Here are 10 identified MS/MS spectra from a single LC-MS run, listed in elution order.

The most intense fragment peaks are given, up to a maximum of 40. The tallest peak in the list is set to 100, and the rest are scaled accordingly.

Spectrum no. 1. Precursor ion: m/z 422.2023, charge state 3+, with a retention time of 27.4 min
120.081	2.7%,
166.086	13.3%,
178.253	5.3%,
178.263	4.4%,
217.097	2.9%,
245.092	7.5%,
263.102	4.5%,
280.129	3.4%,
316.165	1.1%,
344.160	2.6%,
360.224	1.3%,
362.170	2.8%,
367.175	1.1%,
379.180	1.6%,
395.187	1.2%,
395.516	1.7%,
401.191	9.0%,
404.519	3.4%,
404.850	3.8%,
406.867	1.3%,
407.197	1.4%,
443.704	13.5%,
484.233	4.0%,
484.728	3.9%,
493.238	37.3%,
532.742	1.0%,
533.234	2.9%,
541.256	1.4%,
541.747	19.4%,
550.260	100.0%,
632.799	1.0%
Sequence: DRNKDQEVNF (high)
Peak annotations:
mz,ion
120.081,immonium F
166.086,y1
263.102,y2-NH3
280.129,y2
362.170,y3-NH3
379.180,b6++
443.704,b7++
484.233,b8-H2O++
484.728,b8-NH3++
493.238,b8++
541.256,b9-H2O++
541.747,b9-NH3++
550.260,b9++
632.799,p++

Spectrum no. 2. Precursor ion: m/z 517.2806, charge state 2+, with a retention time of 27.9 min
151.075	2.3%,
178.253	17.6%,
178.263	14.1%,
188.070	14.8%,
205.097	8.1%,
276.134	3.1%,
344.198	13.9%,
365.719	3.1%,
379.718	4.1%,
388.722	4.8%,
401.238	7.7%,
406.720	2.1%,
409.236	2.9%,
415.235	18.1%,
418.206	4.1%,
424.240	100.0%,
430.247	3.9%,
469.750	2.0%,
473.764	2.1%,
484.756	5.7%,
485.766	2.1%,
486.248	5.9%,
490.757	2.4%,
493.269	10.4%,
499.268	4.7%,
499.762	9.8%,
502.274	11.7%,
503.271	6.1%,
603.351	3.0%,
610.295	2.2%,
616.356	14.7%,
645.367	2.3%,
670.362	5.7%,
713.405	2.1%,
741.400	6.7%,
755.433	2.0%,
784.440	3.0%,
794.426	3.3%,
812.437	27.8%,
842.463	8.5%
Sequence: SSSRIRAAW (very high)
Peak annotations:
mz,ion
205.097,y1
276.134,y2
344.198,b6++
379.718,b7++
406.720,b8-NH3++
415.235,b8++
418.206,b4
430.247,y7++
473.764,y8++
486.248,y4-NH3
503.271,y4
616.356,y5
670.362,b6-NH3
741.400,b7-NH3
755.433,y6-NH3
812.437,b8-NH3
842.463,y7-NH3

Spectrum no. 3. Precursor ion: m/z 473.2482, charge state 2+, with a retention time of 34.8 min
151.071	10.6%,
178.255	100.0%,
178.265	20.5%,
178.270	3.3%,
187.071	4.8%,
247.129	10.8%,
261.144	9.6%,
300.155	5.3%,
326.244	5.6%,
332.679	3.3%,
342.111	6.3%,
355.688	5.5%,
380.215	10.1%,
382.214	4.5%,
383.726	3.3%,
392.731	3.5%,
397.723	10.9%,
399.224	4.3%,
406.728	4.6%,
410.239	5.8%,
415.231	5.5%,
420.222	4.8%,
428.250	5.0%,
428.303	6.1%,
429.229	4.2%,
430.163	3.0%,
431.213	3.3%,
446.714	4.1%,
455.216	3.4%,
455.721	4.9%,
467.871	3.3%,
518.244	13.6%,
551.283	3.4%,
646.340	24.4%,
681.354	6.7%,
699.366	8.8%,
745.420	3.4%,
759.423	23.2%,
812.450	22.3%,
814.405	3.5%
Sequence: ADIKSPSLD (very high)
Peak annotations:
mz,ion
187.071,b2
247.129,y2
300.155,b3
380.215,y7++
397.723,b8-H2O++
406.728,b8++
410.239,b4-H2O
428.250,b4
431.213,y4
518.244,y5
646.340,y6
681.354,b7-H2O
699.366,b7
759.423,y7
812.450,b8

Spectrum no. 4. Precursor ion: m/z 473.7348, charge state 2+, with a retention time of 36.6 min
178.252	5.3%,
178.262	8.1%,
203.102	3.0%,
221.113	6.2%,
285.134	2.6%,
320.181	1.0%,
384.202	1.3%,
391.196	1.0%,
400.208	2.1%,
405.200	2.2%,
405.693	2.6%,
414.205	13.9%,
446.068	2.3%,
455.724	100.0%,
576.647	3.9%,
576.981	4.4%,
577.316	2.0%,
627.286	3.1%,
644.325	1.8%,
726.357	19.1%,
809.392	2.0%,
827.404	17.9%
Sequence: FHVDQVTT (very high)
Peak annotations:
mz,ion
203.102,y2-H2O
221.113,y2
285.134,b2
320.181,y3
384.202,b3
391.196,y7-H2O++
405.200,b7-H2O++
405.693,b7-NH3++
414.205,b7++
627.286,b5
644.325,y6-H2O
726.357,b6
809.392,b7-H2O
827.404,b7

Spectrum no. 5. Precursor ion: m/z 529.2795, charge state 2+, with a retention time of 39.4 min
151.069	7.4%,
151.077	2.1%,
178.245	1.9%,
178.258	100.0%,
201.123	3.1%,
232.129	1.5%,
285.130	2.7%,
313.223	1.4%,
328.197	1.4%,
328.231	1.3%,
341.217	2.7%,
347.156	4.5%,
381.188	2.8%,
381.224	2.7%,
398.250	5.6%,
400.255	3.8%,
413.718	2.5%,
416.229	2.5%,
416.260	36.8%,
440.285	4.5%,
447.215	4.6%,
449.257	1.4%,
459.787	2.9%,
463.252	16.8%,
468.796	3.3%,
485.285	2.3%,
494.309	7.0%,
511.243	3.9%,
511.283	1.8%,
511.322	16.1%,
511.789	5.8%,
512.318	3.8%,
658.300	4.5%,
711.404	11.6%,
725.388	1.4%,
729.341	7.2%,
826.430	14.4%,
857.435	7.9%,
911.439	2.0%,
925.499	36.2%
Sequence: SLKAPDVDVN (very high)
Peak annotations:
mz,ion
201.123,b2
232.129,y2
313.223,int(LKA)
347.156,y3
400.255,b4
413.718,b8++
463.252,b9++
658.300,y6
711.404,b7
729.341,y7
826.430,b8
857.435,y8
925.499,b9

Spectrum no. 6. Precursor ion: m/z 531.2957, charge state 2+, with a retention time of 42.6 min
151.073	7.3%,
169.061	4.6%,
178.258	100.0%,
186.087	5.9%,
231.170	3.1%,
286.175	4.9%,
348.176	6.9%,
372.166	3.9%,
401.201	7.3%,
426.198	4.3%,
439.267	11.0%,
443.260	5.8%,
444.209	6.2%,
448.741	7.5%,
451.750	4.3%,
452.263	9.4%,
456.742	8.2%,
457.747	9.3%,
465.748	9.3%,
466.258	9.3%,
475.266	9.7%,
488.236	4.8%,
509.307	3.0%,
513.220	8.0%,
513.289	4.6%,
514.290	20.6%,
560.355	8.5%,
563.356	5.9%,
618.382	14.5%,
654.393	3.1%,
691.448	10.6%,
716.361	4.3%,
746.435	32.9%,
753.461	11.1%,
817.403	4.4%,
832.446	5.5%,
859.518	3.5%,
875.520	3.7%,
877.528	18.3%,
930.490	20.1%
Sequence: GESGLGKSTLI (very high)
Peak annotations:
mz,ion
169.061,b2-H2O
426.198,b5-H2O
444.209,b5
456.742,b10-H2O++
465.748,b10++
618.382,y6
716.361,b8
817.403,b9
875.520,y9
930.490,b10
Probable co-eluting peptide: GQWKKGFVL/2 at m/z 531.81, with b2 186.087, y2 231.170, b3 372.166, y5 563.356, y6 691.448, b7 832.446, y7 877.528

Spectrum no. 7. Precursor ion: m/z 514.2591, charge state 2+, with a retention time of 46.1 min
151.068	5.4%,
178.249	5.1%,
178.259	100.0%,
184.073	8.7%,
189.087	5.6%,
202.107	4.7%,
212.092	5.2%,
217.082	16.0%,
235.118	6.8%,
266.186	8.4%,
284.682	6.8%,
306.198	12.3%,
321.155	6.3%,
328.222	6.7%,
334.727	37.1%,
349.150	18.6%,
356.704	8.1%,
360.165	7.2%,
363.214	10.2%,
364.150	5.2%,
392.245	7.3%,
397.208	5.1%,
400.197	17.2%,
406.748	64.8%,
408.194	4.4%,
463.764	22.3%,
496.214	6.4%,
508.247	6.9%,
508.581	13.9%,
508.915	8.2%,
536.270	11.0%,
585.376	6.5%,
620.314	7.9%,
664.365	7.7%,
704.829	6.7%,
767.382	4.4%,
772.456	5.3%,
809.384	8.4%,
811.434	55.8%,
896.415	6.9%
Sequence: SEFKPGYSL (very high)
Peak annotations:
mz,ion
189.087,a2
217.082,b2
364.150,b3
536.270,y5
664.365,y6
809.384,b7
811.434,y7
896.415,b8

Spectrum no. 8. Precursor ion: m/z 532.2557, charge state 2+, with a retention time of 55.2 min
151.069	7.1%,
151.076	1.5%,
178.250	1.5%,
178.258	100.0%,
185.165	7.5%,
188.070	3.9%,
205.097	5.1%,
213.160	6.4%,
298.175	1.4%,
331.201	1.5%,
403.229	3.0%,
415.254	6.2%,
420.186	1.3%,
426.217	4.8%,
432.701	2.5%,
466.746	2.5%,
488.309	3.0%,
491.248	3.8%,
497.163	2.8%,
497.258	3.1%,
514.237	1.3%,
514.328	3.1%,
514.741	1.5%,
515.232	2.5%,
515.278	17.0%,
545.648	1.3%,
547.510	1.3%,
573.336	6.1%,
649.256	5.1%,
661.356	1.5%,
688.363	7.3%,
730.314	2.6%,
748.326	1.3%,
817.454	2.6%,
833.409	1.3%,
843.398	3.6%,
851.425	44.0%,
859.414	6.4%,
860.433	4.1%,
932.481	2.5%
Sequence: TTLVDNNTW (high)
Peak annotations:
mz,ion
205.097,y1
298.175,b3-H2O
415.254,b4
420.186,y3
649.256,y5
730.314,y6-H2O
748.326,y6
843.398,y7-H2O
859.414,b8
Probable co-eluting peptide: LVYDGIRDI/2 at m/z 532.29, with b2 213.160, y3 403.229, b4 491.248, y5 573.336, b6 661.356, y6 688.363, b7 817.454, y7 851.425, b8 932.481

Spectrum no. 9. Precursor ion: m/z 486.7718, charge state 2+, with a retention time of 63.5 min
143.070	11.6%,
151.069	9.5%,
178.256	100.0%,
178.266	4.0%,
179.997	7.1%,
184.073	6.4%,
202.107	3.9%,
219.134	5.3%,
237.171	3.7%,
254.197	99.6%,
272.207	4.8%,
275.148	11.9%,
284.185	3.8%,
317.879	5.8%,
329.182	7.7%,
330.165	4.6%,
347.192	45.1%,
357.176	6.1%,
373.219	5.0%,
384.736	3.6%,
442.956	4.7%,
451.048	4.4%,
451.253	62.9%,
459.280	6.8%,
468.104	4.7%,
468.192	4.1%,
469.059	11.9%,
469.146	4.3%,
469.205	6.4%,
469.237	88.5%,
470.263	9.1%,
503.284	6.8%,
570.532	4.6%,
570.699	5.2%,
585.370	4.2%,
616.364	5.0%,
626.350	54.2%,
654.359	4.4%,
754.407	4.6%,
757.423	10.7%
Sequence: NEIIGVQSL (very high)
Peak annotations:
mz,ion
219.134,y2
329.182,a3
330.165,y3-NH3
347.192,y3
357.176,b3
470.263,b4
503.284,y5
616.364,y6
626.350,b6
754.407,b7

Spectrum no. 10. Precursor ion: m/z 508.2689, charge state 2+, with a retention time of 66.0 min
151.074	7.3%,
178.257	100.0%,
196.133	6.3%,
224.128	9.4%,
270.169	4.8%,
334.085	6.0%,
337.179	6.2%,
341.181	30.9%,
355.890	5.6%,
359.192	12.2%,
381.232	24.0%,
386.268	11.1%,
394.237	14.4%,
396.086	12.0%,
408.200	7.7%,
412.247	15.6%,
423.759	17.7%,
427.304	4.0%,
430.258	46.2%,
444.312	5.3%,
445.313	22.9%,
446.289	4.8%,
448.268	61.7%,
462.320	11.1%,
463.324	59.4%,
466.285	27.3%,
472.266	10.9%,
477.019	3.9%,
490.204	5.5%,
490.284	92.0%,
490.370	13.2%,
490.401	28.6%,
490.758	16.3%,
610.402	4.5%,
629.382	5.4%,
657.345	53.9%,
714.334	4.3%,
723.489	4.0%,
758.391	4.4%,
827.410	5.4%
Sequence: GISTPEELGL (high); alternatively KTEPEELAV (very low)
More than one peptide fits the precursor and some of the fragments.
Peak annotations, assuming the first:
mz,ion
341.181,b4-H2O
359.192,b4
657.345,y6
714.334,b7
758.391,y7
827.410,b8

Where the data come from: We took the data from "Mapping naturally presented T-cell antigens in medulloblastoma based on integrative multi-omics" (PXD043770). organism=Homo sapiens. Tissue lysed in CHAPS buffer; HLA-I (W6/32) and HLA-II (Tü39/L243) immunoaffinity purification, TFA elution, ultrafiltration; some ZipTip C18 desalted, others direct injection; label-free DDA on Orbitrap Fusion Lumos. Note that the peptides were measured with no protease digestion. The measurements used Orbitrap Fusion Lumos as the mass spectrometer and CID for fragmentation.